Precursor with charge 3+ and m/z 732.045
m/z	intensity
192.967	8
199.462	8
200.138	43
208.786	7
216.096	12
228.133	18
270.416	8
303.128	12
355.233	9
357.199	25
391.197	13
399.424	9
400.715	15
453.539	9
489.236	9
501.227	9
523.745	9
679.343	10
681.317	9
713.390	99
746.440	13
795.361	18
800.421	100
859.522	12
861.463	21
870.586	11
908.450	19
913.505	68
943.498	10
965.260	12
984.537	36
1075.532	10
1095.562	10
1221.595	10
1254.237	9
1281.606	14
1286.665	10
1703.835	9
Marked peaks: 713.39 = y(6), 357.20 = y(6)^2, 800.42 = y(7) +S, 400.72 = y(7)^2, 913.51 = y(8) +L, 984.54 = y(9) +A, 1286.67 = y(12) +SSQ, 228.13 = b(2) +NI, 391.20 = b(3) +Y, 795.36 = b(6) +QEF, 908.45 = b(7) +L, 1281.61 = b(11), 200.14 = a(2), 216.10 = int(SQ), 303.13 = int(SSQ)
Assignment: NIYQEFLSSQALSPVNIDR
Match confidence: 90%
Calculated monoisotopic mass: 2193.1066 Da
Share of listed intensity explained: 69%
Backbone bonds with an ion: 8 of 18

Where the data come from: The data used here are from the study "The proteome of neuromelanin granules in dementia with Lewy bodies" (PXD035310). The material is from Homo sapiens. The peptides result from digestion with trypsin. Instrument: Orbitrap Fusion Lumos, HCD.